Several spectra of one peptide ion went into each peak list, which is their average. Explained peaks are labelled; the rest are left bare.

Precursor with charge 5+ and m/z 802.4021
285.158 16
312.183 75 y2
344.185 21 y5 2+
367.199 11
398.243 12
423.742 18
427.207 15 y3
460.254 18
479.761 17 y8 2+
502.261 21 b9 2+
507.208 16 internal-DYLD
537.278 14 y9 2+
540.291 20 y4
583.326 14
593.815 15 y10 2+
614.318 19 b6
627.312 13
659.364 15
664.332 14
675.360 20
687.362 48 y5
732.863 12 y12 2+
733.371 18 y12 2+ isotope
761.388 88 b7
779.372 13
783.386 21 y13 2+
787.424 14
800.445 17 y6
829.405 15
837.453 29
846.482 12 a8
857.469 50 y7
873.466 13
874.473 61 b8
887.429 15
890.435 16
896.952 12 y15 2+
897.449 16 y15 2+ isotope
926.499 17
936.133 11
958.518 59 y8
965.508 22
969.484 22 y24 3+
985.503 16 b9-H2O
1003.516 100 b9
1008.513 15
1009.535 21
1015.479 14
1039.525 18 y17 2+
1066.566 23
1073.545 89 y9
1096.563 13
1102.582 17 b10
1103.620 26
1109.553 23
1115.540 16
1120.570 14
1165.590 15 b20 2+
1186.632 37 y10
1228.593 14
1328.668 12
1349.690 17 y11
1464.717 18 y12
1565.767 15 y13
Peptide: LGEKGEFLEVTEYNAHLWVNLTDYLDTGLFLDHR [confident]
Modifications: none | Formula: C184H271N45O56 | Share of listed intensity explained: 67% | Protein match: Ribosomal RNA large subunit methyltransferase K/L (rlmL, P75864) | Position in protein: 494-527 | Organism: Escherichia coli | Order not shown by the fragments: L1-E6, T11-L17, W18-V19, H33-R34

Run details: The sample originates from Escherichia coli. Fragmentation by HCD.